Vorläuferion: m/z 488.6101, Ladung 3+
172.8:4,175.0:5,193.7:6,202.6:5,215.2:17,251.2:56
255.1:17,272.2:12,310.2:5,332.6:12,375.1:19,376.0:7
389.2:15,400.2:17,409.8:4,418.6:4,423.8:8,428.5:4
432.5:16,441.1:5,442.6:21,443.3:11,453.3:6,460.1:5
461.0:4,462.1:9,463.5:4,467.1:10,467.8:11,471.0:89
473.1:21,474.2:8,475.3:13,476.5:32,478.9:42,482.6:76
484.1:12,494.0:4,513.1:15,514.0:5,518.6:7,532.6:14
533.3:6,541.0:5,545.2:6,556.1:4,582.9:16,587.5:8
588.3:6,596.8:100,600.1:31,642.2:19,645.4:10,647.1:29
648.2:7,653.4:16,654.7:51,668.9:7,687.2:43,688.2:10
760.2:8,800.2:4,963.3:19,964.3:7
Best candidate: (tmt)-RDYLSSLQPR
Reliability: 99%
Modifications: a TMT 6/10/11-plex tag on the N-terminus; Formula: C61[13C]4H107N18[15N]O19; Theoretical neutral mass: 1462.8095 Da; Precursor mass error: -0.7 ppm; Intensity explained: 45%; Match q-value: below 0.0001; Protein: THO complex subunit 5 homolog (Thoc5, Q8BKT7); Position in protein: 223-232; Protein's organism: Mus musculus; Precursor neutral mass: 1462.808 Da; Order taken from the database: R1-D2
Peak assignments:
mz,ion
596.8,b8^2+
251.2,b2^2+
687.2,y6
476.5,b6^2+
600.1,y5
647.1,b3-NH3
473.1,a2 or y8-H2O^2+
963.3,y8
432.5,b5^2+
389.2,b4^2+
513.1,y4
532.6,b7^2+
332.6,b3^2+
484.1,b2-NH3
688.2,y6 iso1
645.4,b9^2+
467.1,b6-H2O^2+
760.2,b4-NH3
964.3,y8 iso1
648.2,b3-NH3 iso1
175.0,y1
514.0,y4 iso1
800.2,y7

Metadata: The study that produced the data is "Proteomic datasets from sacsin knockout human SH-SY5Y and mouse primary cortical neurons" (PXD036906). Organism(s): Mus musculus. Enzyme used for proteolysis: trypsin. The method of fragmentation was CID. MS2 resolution: low (0.5 m/z tolerance).